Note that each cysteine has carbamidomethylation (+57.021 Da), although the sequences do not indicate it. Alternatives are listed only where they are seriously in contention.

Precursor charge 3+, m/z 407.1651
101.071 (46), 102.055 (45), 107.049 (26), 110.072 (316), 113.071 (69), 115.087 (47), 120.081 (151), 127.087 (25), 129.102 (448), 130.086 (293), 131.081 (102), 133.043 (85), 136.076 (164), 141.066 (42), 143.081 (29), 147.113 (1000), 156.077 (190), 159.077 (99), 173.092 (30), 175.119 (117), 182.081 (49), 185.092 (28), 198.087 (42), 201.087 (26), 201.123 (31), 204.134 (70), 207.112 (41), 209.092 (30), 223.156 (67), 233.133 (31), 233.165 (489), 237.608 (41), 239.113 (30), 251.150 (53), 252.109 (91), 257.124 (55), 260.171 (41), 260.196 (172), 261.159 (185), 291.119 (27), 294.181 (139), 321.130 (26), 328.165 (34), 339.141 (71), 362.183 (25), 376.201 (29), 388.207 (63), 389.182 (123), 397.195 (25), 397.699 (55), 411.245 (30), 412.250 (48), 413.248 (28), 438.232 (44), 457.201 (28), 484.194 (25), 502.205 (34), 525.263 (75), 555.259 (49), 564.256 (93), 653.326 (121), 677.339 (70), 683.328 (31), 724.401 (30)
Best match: HNSYTCEATH - 95%
Modifications: only the fixed ones; Molecular formula: C49H70N16O19S; Error: +0.9 ppm; Matched intensity: 19%; Bond coverage: 7 of 9; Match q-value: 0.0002; Precursor neutral mass: 1218.473 Da; Termini: one end was not made by the enzyme; Stretches of unproven order: H1-N2, T5-C6
Fragment matches: 102.055 = imm E, 110.072 = imm H, 133.043 = imm C(cam), 136.076 = imm Y, 156.077 = y1, 239.113 = y2-H2O, 252.109 = b2, 257.124 = y2, 321.130 = b3-H2O, 328.165 = y3, 339.141 = b3, 457.201 = y4, 484.194 = b4-H2O, 502.205 = b4

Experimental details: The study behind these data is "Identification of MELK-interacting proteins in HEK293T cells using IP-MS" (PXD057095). Species: Homo sapiens. Sample details: strain: HEK293T; material: cell lysate; extract: anti-FLAG immunoprecipitate, 3×FLAG peptide eluate; time: 48 h after transfection. For digestion, trypsin was used. Spectra were recorded on Q Exactive HF using HCD fragmentation.